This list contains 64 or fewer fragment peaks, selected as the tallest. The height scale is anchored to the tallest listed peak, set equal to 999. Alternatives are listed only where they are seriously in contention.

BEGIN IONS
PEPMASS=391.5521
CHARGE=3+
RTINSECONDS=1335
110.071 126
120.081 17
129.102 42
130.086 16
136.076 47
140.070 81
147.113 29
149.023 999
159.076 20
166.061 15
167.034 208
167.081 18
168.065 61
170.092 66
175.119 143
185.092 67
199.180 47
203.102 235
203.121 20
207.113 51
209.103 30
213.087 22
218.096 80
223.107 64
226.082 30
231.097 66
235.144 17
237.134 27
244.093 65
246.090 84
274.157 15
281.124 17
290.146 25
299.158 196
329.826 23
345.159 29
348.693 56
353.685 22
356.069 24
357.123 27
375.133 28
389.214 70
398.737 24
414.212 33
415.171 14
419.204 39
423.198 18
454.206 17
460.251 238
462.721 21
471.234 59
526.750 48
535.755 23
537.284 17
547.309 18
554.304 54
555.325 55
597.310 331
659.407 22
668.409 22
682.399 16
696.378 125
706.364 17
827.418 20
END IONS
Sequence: VYNHAIAGTVK
Est. probability: 0.90
Modifications: none
Explained intensity: 7%
From protein: anthranilate synthase (A0A0F7SWV7)
Residues: 310-320
Neutral mass: 1171.634 Da
Order not fixed by the main ion series: Y2-N3, A5-V10
What each peak is: y1 at 147.113; y7 at 659.407; y8++ at 398.737; y10++ at 537.284; y1-H2O at 129.102; y1-NH3 at 130.086; a2 at 235.144; imm(H) at 110.071; imm(Y) at 136.076

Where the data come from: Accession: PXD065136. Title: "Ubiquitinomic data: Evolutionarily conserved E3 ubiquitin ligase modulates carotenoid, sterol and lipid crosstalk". The origin of the sample is Phaffia rhodozyma. The sample: strain: CBS 6938; material: cells; time: 12 h culture; extract: K-ε-GG ubiquitin remnant peptide enrichment. The peptides come from proteins digested with trypsin. The instrument was Q Exactive HF-X, and the fragmentation method was HCD.